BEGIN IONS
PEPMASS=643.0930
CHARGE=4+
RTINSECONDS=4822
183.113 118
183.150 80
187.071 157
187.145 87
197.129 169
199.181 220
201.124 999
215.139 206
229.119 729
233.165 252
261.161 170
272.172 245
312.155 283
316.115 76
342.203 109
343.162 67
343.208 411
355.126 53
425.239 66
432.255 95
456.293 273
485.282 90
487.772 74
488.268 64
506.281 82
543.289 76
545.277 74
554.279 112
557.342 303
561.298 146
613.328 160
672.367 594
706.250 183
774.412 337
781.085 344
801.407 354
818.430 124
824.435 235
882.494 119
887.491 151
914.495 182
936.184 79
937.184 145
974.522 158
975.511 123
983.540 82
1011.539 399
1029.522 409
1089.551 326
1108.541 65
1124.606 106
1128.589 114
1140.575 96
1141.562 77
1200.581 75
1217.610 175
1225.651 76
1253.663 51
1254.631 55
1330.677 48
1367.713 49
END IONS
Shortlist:
1. VELLERELQELQDSLNVEREK (high, 99%)
Formula: C109H185N31O40 | Intensity explained: 35% | Cleavages seen: 10 of 20 | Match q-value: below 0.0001 | Observed mass: 2568.343 Da | Order not shown by the fragments: V1-E2, L4-E10, N16-V17, R19-K21
Identified fragments: 201.124 [a_2] | 229.119 [b_2] | 781.085 [y_19^3] | 774.412 [y_6] | 1089.551 [y_9] | 1217.610 [y_10] | 974.522 [y_8] | 887.491 [y_7] | 561.298 [y_4] | 342.203 [b_3] | 432.255 [y_3] | 543.289 [y_4-H2O] | 1200.581 [y_10-NH3] | 545.277 [y_9^2] | 487.772 [y_8^2] | 343.162 [internal-NVE] | 1330.677 [y_11]

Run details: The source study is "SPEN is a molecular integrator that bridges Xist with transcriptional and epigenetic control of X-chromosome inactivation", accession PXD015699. Organism: Mus musculus. Conditions of this sample: material: nuclear extract; extract: GFP-trap immunoprecipitate. The enzyme used for digestion was trypsin. MS instrument: Q Exactive HF-X | fragmentation: HCD.